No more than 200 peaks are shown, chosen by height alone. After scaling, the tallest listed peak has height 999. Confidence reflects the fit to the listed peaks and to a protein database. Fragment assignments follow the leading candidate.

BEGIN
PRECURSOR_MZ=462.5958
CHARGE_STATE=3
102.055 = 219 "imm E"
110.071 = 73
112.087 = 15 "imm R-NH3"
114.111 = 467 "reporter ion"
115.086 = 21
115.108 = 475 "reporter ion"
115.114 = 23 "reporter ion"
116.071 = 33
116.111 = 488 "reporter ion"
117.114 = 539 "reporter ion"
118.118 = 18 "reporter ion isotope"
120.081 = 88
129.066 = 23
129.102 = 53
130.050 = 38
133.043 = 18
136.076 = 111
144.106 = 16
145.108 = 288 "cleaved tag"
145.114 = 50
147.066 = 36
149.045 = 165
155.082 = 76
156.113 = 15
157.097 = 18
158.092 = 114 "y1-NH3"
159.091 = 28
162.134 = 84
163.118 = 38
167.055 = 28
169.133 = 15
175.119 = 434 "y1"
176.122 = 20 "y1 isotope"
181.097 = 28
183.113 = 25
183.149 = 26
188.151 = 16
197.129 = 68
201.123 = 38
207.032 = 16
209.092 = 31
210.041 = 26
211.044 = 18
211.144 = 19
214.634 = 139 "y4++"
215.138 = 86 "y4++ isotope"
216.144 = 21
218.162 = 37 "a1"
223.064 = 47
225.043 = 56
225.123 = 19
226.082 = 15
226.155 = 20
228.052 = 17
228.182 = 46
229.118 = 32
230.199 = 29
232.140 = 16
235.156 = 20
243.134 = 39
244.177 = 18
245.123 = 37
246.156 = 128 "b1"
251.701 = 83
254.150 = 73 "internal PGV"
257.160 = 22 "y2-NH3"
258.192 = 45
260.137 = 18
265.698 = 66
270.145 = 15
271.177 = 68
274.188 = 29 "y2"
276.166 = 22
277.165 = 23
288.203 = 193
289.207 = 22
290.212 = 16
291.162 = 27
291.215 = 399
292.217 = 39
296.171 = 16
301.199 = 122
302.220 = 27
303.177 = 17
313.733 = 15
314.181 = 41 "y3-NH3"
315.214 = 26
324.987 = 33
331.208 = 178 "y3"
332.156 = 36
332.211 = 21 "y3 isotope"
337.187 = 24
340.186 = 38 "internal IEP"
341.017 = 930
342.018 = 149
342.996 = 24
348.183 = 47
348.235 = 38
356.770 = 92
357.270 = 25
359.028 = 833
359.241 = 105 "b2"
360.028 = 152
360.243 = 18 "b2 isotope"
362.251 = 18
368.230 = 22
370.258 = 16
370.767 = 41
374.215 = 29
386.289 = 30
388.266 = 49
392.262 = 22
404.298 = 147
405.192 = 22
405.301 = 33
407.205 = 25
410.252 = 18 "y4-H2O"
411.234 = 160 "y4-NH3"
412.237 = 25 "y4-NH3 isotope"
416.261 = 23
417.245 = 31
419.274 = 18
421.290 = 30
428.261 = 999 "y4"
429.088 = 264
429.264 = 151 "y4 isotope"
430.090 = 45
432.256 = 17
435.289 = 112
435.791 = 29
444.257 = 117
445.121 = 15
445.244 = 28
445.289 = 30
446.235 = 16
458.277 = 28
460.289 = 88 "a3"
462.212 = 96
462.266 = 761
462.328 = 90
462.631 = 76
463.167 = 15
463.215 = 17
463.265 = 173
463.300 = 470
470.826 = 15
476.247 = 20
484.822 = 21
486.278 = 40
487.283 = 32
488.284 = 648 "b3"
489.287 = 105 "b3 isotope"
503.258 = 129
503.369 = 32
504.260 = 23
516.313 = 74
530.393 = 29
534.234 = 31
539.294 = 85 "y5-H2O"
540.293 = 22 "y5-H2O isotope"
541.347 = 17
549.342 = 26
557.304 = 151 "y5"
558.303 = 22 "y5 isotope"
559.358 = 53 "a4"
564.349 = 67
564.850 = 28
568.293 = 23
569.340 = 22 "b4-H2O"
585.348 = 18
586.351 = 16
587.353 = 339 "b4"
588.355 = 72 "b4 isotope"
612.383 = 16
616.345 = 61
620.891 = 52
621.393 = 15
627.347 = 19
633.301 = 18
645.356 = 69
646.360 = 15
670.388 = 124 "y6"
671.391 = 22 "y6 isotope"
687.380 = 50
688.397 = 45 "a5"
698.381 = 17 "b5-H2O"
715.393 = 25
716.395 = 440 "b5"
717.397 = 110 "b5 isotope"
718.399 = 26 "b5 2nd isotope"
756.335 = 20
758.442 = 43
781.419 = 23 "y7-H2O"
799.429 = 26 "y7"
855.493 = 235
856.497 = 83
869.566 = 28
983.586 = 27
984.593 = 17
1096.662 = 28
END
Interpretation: (itraq4)-TLEVEIEPGVR
Estimated confidence: confident, 99%
Modifications: an iTRAQ 4-plex tag on the N-terminus
Elemental formula: C58[13C]3H104N15[15N]O20
Calculated monoisotopic mass: 1384.7684 Da
Share of listed intensity explained: 44%
Source protein: DnaJ homolog subfamily B member 11 (Dnajb11, Q99KV1)
Protein positions: 207-217
Taxon: Mus musculus
Precursor neutral mass: 1384.766 Da
Stretches of unproven order: none

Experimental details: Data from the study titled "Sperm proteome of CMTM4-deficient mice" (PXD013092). Organism(s): Mus musculus. Experimental condition: material: sperm; itraq mix: Cmtm4 knockout and wild type. Protein digestion was performed with trypsin. Instrument = Q Exactive.